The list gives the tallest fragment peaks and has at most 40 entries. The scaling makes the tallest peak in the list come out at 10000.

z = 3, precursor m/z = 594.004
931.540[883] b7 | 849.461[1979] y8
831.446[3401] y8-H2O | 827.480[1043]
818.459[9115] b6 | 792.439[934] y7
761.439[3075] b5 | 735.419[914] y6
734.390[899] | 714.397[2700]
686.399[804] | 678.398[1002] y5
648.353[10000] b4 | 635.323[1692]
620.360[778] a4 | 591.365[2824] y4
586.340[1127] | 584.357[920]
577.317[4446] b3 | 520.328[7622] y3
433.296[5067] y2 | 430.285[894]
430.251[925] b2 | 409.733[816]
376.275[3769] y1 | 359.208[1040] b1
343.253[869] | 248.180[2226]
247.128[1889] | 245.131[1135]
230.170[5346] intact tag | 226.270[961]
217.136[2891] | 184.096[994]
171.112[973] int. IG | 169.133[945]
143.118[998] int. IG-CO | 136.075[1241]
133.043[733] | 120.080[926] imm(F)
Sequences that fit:
1. [+229.1629]-EAFAIGLGGGSASGK[+229.1629] (prob. 99%)
Modifications: a TMT 6/10/11-plex tag on the N-terminus and a TMT 6/10/11-plex tag on K15 | Elemental formula: C73[13C]8H132N18[15N]2O24 | Calculated mass: 1778.9932 Da | Explained intensity: 73% | Bonds covered: 14 of 14 | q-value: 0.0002 | Organism: Homo sapiens | Precursor neutral mass: 1778.990 Da

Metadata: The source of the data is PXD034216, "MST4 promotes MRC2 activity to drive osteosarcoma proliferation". The sample material stems from Homo sapiens. Sample conditions: strain: SaOS-2; material: osteosarcoma cells; tmt mix: MST4 overexpression and empty vector control, three replicates each. Digestion enzyme: trypsin. MS instrument: Orbitrap Fusion | fragmentation: HCD.